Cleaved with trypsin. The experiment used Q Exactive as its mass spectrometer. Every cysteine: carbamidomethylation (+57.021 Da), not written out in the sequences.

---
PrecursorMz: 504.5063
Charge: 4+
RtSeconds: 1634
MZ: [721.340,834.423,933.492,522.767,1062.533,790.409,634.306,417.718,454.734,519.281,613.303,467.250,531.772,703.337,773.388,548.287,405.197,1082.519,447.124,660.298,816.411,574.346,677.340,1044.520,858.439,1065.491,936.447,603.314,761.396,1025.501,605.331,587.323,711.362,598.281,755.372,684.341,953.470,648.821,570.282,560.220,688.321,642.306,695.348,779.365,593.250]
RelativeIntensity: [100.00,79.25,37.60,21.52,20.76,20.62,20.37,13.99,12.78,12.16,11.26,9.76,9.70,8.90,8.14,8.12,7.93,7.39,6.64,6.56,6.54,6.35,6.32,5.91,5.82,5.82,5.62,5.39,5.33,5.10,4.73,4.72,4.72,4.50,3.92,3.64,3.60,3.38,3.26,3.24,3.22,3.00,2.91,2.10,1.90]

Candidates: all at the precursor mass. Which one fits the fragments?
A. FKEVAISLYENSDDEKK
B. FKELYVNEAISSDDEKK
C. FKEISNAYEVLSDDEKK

Answer: C
Matches (b and y ions) = 3 for A, 3 for B and 15 for C.

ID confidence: secure, 99%
Peak identities: 417.718: y7^2+; 467.250: y8^2+; 519.281: y4; 522.767: y9-H2O^2+; 531.772: y9^2+; 587.323: b5-H2O; 605.331: b5; 613.303: y10^2+; 634.306: y5; 648.821: y11^2+; 721.340: y6; 773.388: b7-NH3; 790.409: b7; 816.411: y7-H2O; 834.423: y7; 933.492: y8; 936.447: b8-NH3; 953.470: b8; 1044.520: y9-H2O; 1062.533: y9; 1065.491: b9-NH3; 1082.519: b9